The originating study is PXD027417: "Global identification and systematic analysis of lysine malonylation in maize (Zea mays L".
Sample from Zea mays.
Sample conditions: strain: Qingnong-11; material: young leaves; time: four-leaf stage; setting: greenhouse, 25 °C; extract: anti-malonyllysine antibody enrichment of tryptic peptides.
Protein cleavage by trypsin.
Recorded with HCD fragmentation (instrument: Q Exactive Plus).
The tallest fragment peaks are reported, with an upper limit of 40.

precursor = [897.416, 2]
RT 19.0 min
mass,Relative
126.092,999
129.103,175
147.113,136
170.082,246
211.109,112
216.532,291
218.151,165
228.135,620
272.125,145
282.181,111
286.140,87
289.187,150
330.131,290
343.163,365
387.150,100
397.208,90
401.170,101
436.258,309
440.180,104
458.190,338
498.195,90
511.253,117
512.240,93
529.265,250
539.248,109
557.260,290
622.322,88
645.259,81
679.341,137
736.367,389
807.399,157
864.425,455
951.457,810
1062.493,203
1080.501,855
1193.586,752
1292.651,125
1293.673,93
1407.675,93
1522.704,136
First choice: GK[+86.0004]DDVIESGAGGGEFAAK
Confidence: 0.99
Runners-up: n/a
Elemental formula: C75H116N20O31; Calculated mass: 1792.8115 Da; Share of listed intensity explained: 56%; Order not fixed by the main ion series: G1-K2, G13-E14
Annotation:
y(12)	1080.501
y(11)	951.457
y(13)	1193.586
y(10)	864.425
y(8)	736.367
y(4)	436.258
int K[+86.0004]D	330.131
y(12)-H2O	1062.493
y(1)-H2O	129.103
y(2)	218.151
y(9)	807.399
y(3)	289.187
b(2)	272.125
y(7)	679.341
y(1)	147.113
y(16)	1522.704
y(14)	1292.651
b(3)	387.150
y(15)	1407.675
y(14) iso1	1293.673
y(6)	622.322